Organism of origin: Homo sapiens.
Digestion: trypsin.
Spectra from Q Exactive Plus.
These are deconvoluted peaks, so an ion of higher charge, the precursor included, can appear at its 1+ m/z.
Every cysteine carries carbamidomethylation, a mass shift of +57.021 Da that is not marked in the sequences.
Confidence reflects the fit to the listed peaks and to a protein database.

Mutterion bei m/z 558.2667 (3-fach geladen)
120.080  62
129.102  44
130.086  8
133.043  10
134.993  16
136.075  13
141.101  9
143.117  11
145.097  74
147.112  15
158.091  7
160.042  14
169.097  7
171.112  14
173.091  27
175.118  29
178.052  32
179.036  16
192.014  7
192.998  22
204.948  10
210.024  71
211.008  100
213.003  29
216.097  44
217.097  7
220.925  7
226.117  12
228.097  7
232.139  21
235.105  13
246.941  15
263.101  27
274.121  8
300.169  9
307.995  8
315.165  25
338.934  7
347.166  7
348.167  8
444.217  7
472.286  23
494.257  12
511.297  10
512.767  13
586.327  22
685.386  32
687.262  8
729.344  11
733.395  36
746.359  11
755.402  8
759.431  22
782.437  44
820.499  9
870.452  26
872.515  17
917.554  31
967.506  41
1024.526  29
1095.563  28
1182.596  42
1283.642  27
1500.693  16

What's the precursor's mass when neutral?
In daltons, 1671.778, from (m/z − 1.00728) × 3.

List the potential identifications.
- TAGCTSAGPHFNPLSR (confidence 99%)

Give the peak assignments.
- 145.097: a2+
- 120.080: immonium F
- 216.097: int SAG
- 1182.596: y11+
- 967.506: y8+
- 733.395: y6+
- 1024.526: y9+
- 175.118: y1+
- 1095.563: y10+
- 173.091: b2+
- 1283.642: y12+
- 870.452: y7+
- 472.286: y4+
- 586.327: y5+
- 1500.693: y14+
- 512.767: y9++
- 226.117: int AGP
- 133.043: immonium C(cam)
- 158.091: y1-NH3+

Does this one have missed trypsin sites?
Missed cleavages: none.

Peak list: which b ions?
b2.

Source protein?
Superoxide dismutase [Cu-Zn] (SOD1, P00441), residues 55 to 70.